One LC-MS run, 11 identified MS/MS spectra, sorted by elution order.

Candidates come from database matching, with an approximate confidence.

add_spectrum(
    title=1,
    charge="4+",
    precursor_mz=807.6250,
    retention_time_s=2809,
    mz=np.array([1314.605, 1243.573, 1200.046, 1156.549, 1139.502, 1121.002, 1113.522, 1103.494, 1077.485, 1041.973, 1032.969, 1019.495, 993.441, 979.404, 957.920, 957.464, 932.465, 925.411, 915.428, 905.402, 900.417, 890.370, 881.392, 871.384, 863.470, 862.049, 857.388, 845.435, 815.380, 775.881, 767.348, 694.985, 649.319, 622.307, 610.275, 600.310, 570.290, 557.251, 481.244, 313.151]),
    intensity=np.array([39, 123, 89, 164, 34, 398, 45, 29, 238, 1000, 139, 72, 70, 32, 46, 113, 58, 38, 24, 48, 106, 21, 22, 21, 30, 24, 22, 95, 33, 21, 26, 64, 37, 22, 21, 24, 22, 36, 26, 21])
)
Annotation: b4-H2O at 313.15, b7-H2O at 570.29, y12^2 at 622.31, y6 at 649.32, y21^3 at 694.99, y8 at 845.44, y18^2 at 900.42, y9-NH3 at 915.43, y9 at 932.47, y19^2 at 957.92, y20^2 at 993.44, y10 at 1019.50, y21-H2O^2 at 1032.97, y21^2 at 1041.97, y22^2 at 1077.49, y23^2 at 1121.00, b26-H2O^2 at 1139.50, y11 at 1156.55, y25^2 at 1200.05, y12 at 1243.57, y13 at 1314.61
Suggested sequence: SATAASVGPSSASAPADSSSHSASHSSPVSQEASK
Posterior probability: 90%
Monoisotopic mass: 3226.4610 Da
Error: +3.1 ppm
Cleavages seen: 14 of 34
Order not shown by the fragments: S1-S10, S11-A12, S18-S22, P28-V29, S30-K35

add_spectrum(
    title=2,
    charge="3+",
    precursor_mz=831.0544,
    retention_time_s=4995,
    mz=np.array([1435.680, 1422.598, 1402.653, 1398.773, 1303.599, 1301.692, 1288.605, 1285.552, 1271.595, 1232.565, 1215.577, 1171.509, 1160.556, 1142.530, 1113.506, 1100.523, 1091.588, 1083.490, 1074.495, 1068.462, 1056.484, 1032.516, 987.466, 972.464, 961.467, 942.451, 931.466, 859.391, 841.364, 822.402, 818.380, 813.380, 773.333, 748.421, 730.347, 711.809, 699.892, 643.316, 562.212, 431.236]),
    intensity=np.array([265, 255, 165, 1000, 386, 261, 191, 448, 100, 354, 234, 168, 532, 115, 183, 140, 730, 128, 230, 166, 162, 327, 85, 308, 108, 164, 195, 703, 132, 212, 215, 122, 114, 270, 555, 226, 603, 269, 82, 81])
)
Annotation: y3 at 431.24, int PDAYD at 562.21, y5 at 643.32, y6 at 730.35, b7-NH3 at 813.38, y7-H2O at 841.36, y7 at 859.39, y8 at 972.46, y9-NH3 at 1083.49, y9 at 1100.52, b10 at 1113.51, y10 at 1215.58
Suggested sequence: FKDQPDVPDAYDQLESPDQQR
Posterior probability: 90%
Monoisotopic mass: 2490.1299 Da
Error: +4.6 ppm
Cleavages seen: 8 of 20
Order not shown by the fragments: F1-A10, P17-D18, Q19-R21

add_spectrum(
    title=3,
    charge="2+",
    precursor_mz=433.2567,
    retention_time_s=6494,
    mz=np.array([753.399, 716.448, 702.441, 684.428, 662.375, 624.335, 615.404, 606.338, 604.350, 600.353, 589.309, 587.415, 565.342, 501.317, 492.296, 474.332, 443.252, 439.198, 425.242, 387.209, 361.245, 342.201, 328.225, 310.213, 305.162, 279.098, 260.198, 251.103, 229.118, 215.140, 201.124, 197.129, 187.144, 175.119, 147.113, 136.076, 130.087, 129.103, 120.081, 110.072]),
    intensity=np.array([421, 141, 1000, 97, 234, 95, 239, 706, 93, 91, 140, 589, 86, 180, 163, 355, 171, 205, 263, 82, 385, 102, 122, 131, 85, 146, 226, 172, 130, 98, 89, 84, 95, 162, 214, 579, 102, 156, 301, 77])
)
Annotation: y1-H2O at 129.10, y1-NH3 at 130.09, Y immonium at 136.08, y1 at 147.11, int LT-CO at 187.14, int LT-H2O at 197.13, int DI-CO at 201.12, int LT at 215.14, int DI at 229.12, a2 at 251.10, y2 at 260.20, b2 at 279.10, int ILT-H2O at 310.21, int ILT at 328.23, int DIL at 342.20, y3 at 361.25, int DILT at 443.25, y4 at 474.33, y5 at 587.42, y6-H2O at 684.43, y6 at 702.44
Suggested sequence: YDILTLK
Posterior probability: 98%
Monoisotopic mass: 864.4957 Da
Error: +3.7 ppm
Cleavages seen: 6 of 6
Order not shown by the fragments: none

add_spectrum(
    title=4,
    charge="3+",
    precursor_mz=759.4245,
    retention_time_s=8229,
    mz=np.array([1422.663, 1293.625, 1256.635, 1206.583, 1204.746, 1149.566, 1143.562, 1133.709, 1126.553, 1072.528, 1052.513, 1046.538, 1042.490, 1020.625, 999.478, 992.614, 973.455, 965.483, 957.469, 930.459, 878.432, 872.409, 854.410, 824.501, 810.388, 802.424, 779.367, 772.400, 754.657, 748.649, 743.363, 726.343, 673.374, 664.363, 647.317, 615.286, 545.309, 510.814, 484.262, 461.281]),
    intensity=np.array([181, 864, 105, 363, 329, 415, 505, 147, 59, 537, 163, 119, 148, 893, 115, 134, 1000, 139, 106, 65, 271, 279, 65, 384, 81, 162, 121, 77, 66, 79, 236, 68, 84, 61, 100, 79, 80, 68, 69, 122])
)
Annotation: b9^2 at 461.28, y4 at 484.26, b10^2 at 510.81, y6-NH3 at 726.34, y6 at 743.36, b8 at 824.50, y7 at 872.41, y8 at 973.46, b10 at 1020.63, y9 at 1072.53, b11 at 1133.71, y10 at 1143.56, b12 at 1204.75, y11 at 1256.64
Suggested sequence: LATLRPTAPVLAVTEC(+57.02)VHTAR
Posterior probability: 90%
Monoisotopic mass: 2275.2471 Da
Error: +2.0 ppm
Cleavages seen: 9 of 20
Order not shown by the fragments: L1-A8, C16-V17, H18-R21

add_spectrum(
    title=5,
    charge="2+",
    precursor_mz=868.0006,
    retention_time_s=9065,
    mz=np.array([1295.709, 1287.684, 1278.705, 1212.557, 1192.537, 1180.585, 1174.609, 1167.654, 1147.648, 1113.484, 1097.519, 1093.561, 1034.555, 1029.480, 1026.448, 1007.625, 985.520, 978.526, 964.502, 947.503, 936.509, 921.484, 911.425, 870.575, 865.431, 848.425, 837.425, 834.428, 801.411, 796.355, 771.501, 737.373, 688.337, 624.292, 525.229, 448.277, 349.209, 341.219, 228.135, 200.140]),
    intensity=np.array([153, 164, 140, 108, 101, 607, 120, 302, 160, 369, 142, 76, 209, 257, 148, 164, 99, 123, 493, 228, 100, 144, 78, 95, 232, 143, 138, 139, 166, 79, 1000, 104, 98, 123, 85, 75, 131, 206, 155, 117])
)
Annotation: a2 at 200.14, b2 at 228.14, b3 at 341.22, y3 at 349.21, y4 at 448.28, int VQC(+57.02)H at 525.23, y7 at 771.50, b7-NH3 at 848.43, b7 at 865.43, y8 at 870.58, a8 at 936.51, b8 at 964.50, y9 at 1007.63, y10 at 1167.65, y11-NH3 at 1278.71, y11 at 1295.71
Suggested sequence: NILVQC(+57.02)HVPLLVTTK
Posterior probability: 99%
Monoisotopic mass: 1733.9862 Da
Error: +0.3 ppm
Cleavages seen: 9 of 14
Order not shown by the fragments: N1-I2, P9-L11, T13-K15

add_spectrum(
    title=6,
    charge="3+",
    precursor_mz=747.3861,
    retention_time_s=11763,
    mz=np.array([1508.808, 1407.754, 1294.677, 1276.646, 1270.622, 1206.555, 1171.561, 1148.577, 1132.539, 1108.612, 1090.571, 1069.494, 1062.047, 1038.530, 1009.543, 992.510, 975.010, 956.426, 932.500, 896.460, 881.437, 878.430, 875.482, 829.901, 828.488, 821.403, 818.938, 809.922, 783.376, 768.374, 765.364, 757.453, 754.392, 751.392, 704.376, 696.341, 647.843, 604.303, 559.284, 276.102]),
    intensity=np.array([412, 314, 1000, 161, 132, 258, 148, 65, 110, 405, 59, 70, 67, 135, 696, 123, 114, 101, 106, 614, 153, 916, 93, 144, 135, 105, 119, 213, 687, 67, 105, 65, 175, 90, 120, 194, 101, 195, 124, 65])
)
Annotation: b2 at 276.10, y5 at 559.28, y12^2 at 647.84, y6 at 696.34, y7-H2O at 765.36, y7 at 783.38, y15^2 at 818.94, y16^2 at 875.48, y8 at 896.46, y17^2 at 932.50, y9-NH3 at 992.51, y9 at 1009.54, y10 at 1108.61, b10 at 1132.54, y12 at 1294.68, y13 at 1407.75, y14 at 1508.81
Suggested sequence: M(+15.99)QTNLQTLGEVLLSHSSTHK
Posterior probability: 99%
Monoisotopic mass: 2239.1267 Da
Error: +4.4 ppm
Cleavages seen: 13 of 19
Order not shown by the fragments: M1-Q2, G9-E10, S16-K20

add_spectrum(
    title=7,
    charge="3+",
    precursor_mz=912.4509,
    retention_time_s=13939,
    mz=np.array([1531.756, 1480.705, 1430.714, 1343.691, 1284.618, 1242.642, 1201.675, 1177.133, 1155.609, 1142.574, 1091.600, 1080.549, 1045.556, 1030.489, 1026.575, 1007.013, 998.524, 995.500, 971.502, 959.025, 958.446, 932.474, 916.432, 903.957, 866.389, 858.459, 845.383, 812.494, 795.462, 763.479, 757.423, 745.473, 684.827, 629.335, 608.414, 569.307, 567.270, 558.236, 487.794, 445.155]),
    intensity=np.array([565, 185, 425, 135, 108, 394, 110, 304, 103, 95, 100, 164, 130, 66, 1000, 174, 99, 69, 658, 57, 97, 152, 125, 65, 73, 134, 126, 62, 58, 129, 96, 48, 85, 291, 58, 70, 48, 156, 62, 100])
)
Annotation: b3-H2O at 445.16, b4-H2O at 558.24, y12-H2O^2 at 569.31, y7 at 629.34, y8 at 757.42, y18^2 at 858.46, y20^2 at 971.50, y21^2 at 1007.01, y11 at 1026.58, y22^2 at 1080.55, y12 at 1155.61, y13 at 1242.64, y14 at 1343.69, y15 at 1430.71, y16 at 1531.76
Suggested sequence: (+42.01)-M(+15.99)WSIFAPEALTSTSEPATKPAGGATR
Posterior probability: 90%
Monoisotopic mass: 2734.3272 Da
Error: +1.3 ppm
Cleavages seen: 12 of 25
Order not shown by the fragments: M1-I4, P7-E8, A9-L10, P16-T18, P20-R26

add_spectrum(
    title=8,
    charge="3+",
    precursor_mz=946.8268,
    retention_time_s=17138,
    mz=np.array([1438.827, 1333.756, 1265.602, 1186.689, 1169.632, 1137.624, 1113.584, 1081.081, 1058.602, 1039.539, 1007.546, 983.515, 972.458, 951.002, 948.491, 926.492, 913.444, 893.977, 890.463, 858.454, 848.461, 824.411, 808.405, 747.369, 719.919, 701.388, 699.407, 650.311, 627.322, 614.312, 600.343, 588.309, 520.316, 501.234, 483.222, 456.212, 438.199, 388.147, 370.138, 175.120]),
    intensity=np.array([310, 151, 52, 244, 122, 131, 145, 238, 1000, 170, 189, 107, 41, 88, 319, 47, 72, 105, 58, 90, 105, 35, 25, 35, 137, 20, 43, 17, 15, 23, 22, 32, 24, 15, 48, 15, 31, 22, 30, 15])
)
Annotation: y1 at 175.12, b4-H2O at 370.14, b4 at 388.15, b5-H2O at 483.22, b5 at 501.23, y5 at 588.31, b6 at 614.31, y6 at 701.39, y7 at 848.46, y15^2 at 890.46, y18-CH4SO^2 at 1007.55, y18^2 at 1039.54, y9 at 1058.60, y20-CH4SO^2 at 1137.62, y20^2 at 1169.63, y10 at 1186.69, y11 at 1333.76
Suggested sequence: GDNTLLFINAGM(+15.99)NQFKPIFLGQIDR
Posterior probability: 99%
Monoisotopic mass: 2837.4534 Da
Error: +1.8 ppm
Cleavages seen: 12 of 24
Order not shown by the fragments: G1-T4, I8-A10, G11-Q14, P17-I18, G21-D24

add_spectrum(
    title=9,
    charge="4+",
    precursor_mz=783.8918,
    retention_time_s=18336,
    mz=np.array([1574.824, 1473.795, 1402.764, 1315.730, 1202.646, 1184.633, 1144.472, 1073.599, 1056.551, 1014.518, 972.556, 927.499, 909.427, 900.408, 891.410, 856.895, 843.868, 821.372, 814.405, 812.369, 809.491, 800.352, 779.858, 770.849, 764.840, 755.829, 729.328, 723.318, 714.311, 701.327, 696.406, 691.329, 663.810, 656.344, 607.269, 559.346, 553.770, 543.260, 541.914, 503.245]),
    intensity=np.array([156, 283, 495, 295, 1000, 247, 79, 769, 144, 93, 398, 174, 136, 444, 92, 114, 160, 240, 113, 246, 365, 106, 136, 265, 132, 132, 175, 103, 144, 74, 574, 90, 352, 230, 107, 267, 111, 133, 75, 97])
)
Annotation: b10^2 at 503.25, b6 at 543.26, b11^2 at 553.77, y5 at 559.35, b7 at 656.34, b13^2 at 663.81, y6 at 696.41, b14^2 at 729.33, b15-H2O^2 at 770.85, b15^2 at 779.86, y7 at 809.49, b16-H2O^2 at 821.37, b17-H2O^2 at 856.90, b18-H2O^2 at 900.41, y8 at 972.56, y9 at 1073.60, y10-H2O at 1184.63, y10 at 1202.65, y11 at 1315.73, y12 at 1402.76, y13 at 1473.80
Suggested sequence: LPAM(+15.99)GGIPHDTYGMTTASIETYIHGILEK
Posterior probability: 98%
Monoisotopic mass: 3131.5308 Da
Error: +2.3 ppm
Cleavages seen: 16 of 28
Order not shown by the fragments: L1-G6, P8-D10, Y12-G13, G25-K29

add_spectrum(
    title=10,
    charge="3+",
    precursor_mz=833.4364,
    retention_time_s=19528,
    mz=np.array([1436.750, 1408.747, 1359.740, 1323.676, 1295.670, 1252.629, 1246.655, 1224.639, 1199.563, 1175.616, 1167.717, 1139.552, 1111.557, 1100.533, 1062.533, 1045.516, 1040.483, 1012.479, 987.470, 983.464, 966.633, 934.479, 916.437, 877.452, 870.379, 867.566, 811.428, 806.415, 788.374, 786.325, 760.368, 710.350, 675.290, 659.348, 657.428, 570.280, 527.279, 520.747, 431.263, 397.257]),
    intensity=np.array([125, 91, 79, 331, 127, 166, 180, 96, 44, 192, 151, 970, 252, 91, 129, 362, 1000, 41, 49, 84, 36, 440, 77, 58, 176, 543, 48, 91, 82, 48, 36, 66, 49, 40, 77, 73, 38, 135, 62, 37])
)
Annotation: y3 at 397.26, b9^2 at 520.75, b10^2 at 570.28, y5 at 659.35, b6 at 710.35, y6 at 806.42, b15^2 at 811.43, b7 at 870.38, y7 at 877.45, y8 at 934.48, b8 at 983.46, b9 at 1040.48, y9-NH3 at 1045.52, y9 at 1062.53, b20-NH3^2 at 1111.56, b10 at 1139.55, y10 at 1175.62, a11 at 1224.64, y11 at 1246.66, b11 at 1252.63, a12 at 1295.67, b12 at 1323.68, y12 at 1359.74, b13 at 1436.75
Suggested sequence: (+42.01)-GEERPVC(+57.02)LGVLALQGAFFDHIK
Posterior probability: 99%
Monoisotopic mass: 2497.2788 Da
Error: +3.4 ppm
Cleavages seen: 13 of 21
Order not shown by the fragments: G1-V6, F18-D19, H20-K22
Apparently also in the isolation window: VELNALMTDETISNVPILILGNK, 3+, precursor 833.13. Ions: y4 at 431.26, b5 at 527.28, y6 at 657.43, y8 at 867.57, y9 at 966.63, y11 at 1167.72

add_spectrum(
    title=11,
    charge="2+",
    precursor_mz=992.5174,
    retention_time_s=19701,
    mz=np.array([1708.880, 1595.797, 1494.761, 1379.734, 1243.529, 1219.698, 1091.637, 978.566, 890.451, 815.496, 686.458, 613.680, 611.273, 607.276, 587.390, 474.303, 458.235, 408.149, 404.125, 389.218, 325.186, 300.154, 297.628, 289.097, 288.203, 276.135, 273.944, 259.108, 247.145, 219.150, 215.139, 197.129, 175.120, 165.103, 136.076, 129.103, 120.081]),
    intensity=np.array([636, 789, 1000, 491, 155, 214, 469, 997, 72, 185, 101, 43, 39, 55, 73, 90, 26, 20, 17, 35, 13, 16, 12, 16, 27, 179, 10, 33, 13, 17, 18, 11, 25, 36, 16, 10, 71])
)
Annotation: F immonium at 120.08, Y immonium at 136.08, y1 at 175.12, int LT-H2O at 197.13, int LT at 215.14, b2-NH3 at 259.11, b2 at 276.14, y2 at 288.20, int C(+57.02)Q at 289.10, b3 at 389.22, int DC(+57.02)Q at 404.13, y4 at 474.30, y5 at 587.39, y6 at 686.46, y7 at 815.50, y8 at 978.57, y9 at 1091.64, y10 at 1219.70, y11 at 1379.73, y12 at 1494.76, y13 at 1595.80, y14 at 1708.88
Suggested sequence: FQLTDC(+57.02)QIYEVLSVIR
Posterior probability: 99%
Monoisotopic mass: 1983.0135 Da
Error: +3.4 ppm
Cleavages seen: 13 of 15
Order not shown by the fragments: F1-Q2, S13-V14

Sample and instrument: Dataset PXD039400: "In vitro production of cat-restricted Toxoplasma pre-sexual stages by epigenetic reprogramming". The study's record names Homo sapiens and Toxoplasma gondii RH. Sample conditions: strain: RH AP2XII-1 mAID / AP2XI-2 mAID; material: infected human foreskin fibroblast cells; genotype: AP2XII-1 and AP2XI-2 conditional double knockdown (auxin-inducible degron); treatment: indole-3-acetic acid (AP2 depletion); time: 48 h; medium: DMEM with 10% fetal bovine serum. Digestion was done with trypsin. Measurements were performed with Q Exactive HF as the instrument.